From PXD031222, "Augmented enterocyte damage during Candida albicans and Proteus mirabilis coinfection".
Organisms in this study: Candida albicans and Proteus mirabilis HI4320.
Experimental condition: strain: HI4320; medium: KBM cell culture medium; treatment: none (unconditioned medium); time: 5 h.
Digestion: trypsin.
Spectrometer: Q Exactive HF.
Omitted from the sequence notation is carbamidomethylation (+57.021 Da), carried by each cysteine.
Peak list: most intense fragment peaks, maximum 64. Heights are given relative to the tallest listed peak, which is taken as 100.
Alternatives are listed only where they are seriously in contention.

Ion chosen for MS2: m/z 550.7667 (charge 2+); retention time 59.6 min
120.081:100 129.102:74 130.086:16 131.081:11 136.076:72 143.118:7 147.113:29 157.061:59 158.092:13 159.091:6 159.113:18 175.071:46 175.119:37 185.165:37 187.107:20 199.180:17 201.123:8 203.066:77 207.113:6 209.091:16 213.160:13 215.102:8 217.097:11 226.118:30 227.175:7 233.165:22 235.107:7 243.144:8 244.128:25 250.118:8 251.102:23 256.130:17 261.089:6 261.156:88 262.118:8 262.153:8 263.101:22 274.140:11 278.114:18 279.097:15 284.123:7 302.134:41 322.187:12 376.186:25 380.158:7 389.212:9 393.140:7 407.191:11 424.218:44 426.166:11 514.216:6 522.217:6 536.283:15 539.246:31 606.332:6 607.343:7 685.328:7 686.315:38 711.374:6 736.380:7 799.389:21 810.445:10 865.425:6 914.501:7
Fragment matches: 147.113 y1, 261.156 y2, 424.218 y3, 539.246 y4, 686.315 y5, 203.066 b2, 302.134 b3, 129.102 y1-H2O, 130.086 y1-NH3, 243.144 y2-H2O, 244.128 y2-NH3, 407.191 y3-NH3, 522.217 y4-NH3, 284.123 b3-H2O, 175.071 a2, 274.140 a3, 185.165 internal VL-CO, 187.107 internal DV-CO, 213.160 internal VL, 215.102 internal DV, 235.107 internal FN[Deamidated]-CO, 250.118 internal YN-CO, 251.102 internal N[Deamidated]Y-CO, 263.101 internal FN[Deamidated], 278.114 internal YN, 279.097 internal N[Deamidated]Y, 376.186 internal LFN[Deamidated], 393.140 internal N[Deamidated]YN, 426.166 internal FN[Deamidated]Y, 120.081 imm(F), 136.076 imm(Y)
Best candidate: SDVLFN[Deamidated]YNK
Conf.: secure
Could also be: -
Chemical formula: C50H73N11O17
Calculated monoisotopic mass: 1099.5186 Da
Error: +0.2 ppm
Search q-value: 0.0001
From protein: Outer membrane protein A (ompA, B4EVD6)
Location: 235-243
Observed mass: 1099.519 Da
Residues whose order the peaks leave open: S1-D2